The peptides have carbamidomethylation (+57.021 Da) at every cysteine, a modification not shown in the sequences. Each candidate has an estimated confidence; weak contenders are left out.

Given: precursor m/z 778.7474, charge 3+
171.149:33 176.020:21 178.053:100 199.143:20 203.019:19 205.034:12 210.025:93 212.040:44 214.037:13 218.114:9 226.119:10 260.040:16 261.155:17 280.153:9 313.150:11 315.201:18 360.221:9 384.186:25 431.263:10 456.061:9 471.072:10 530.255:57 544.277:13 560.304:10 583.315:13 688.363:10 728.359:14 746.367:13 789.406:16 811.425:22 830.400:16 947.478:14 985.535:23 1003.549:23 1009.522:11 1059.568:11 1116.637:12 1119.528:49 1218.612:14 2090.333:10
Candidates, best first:
1. VVLTKEMTTIVGDGTTQEAVNK	99%
Modifications: none; Formula: C99H172N26O36S; Precursor mass error: +2.4 ppm; Share of listed intensity explained: 30%; Cleavages seen: 11 of 21; Observed mass: 2333.220 Da
Assigned peaks:
a2	171.149
b2	199.143
y2	261.155
y3	360.221
y4	431.263
y5	560.304
y6	688.363
y7	789.406
y9	947.478
b9-H2O	985.535
b9	1003.549
b10	1116.637
y11	1119.528
y12	1218.612

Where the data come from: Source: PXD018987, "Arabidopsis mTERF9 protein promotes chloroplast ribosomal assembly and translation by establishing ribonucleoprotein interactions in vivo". This sample is of Arabidopsis thaliana origin. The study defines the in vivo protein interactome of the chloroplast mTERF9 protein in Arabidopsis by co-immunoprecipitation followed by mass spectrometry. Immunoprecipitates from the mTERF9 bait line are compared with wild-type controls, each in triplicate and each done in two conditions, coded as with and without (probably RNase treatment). Protease used: trypsin. The instrument was Q Exactive.